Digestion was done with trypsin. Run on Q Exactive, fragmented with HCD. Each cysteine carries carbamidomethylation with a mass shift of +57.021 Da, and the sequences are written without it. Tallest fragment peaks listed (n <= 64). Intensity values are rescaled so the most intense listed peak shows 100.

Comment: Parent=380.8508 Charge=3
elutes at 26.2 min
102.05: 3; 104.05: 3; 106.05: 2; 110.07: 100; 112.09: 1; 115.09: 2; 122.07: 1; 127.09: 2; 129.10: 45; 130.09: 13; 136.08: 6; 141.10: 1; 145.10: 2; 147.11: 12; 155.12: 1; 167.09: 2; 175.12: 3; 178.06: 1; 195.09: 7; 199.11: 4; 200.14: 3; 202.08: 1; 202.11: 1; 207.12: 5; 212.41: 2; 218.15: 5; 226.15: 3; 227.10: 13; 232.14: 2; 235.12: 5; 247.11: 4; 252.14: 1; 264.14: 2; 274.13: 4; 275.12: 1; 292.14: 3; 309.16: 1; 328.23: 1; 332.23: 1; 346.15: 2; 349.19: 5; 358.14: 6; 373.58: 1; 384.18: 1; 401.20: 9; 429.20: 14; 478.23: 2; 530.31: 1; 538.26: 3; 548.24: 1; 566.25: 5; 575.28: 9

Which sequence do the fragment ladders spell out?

A precursor at m/z 380.8508 with charge 3+ means a neutral mass of 1139.531 Da.

The y series goes from the C-terminus, and its starting value is water plus a proton (19.018):
y1 147.11: +128.09 = K
y2 218.15: +71.04 = A
y3 349.19: +131.04 = M
y4 478.23: +129.04 = E
y5 575.28: +97.05 = P
Between the last y ion and the whole peptide (MH+): 565.26 = a gap of unknown composition

b-ion series, N-terminus onward, starting at 1.007 (a proton):
b2 195.09: +194.08 = a gap that could be G + H
b3 292.14: +97.05 = P
b4 429.20: +137.06 = H
b5 566.25: +137.05 = H

So far the sequence reads <194.08>PHHPEMAK, with masses in place of the unread parts.

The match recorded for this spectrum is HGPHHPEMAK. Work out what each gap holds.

Gap 194.08 -> HG (194.080)
The peptide's calculated mass is 1139.529 Da.

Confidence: 0.99
Assigned peaks: imm. E (102.05), imm. M (104.05), imm. H (110.07), y1-H2O (129.10), y1-NH3 (130.09), y1 (147.11), a2 (167.09), b2 (195.09), internal PE-CO (199.11), y2-H2O (200.14), internal PH-CO (207.12), y2 (218.15), internal PE (227.10), internal PH (235.12), a3 (264.14), b3-H2O (274.13), internal HH (275.12), b3 (292.14), y3 (349.19), internal PEM (358.14), a4 (401.20), b4 (429.20), y4 (478.23), a5 (538.26), b5-H2O (548.24), b5 (566.25), y5 (575.28)